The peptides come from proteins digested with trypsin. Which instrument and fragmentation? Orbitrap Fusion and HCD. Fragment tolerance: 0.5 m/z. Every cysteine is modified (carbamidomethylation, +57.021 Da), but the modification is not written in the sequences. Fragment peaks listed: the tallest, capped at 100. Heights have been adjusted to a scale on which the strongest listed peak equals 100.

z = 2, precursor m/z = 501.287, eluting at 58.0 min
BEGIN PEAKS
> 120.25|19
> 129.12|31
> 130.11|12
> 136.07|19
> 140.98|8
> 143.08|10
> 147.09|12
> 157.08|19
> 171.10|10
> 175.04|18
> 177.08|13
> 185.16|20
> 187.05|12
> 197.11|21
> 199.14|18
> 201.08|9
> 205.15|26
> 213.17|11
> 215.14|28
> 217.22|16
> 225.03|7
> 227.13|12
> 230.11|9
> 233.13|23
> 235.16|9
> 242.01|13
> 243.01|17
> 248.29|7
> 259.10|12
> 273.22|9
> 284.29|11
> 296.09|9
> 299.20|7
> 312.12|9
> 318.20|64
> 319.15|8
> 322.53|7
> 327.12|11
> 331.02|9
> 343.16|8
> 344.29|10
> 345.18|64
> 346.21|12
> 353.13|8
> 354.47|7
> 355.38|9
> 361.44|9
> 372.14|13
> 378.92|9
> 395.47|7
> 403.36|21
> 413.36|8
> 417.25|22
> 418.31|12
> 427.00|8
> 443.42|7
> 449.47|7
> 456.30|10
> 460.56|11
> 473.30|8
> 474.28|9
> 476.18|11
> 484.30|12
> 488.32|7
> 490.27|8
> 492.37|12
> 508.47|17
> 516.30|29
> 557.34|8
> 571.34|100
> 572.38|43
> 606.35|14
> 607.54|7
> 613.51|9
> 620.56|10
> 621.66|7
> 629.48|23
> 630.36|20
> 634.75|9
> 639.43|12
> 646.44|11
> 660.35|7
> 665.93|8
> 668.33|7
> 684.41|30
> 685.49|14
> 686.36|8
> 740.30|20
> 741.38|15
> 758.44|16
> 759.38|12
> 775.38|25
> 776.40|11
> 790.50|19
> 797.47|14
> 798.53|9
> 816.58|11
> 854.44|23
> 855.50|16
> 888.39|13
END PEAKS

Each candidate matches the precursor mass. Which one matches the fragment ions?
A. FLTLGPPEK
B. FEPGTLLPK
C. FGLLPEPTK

C, peptide FGLLPEPTK.

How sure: confident
Fragment matches: y1+ = 147.09 | y2+ = 248.29 | y3+ = 345.18 | y4+ = 474.28 | y5+ = 571.34 | y6+ = 684.41 | y7+ = 797.47 | y8+ = 854.44 | b2+ = 205.15 | b3+ = 318.20 | y1-H2O+ = 129.12 | y4-H2O+ = 456.30 | b2-H2O+ = 187.05 | b4-H2O+ = 413.36 | a2+ = 177.08 | precursor-H2O++ = 492.37 | y5+ 13C = 572.38 | y6+ 13C = 685.49 | y7+ 13C = 798.53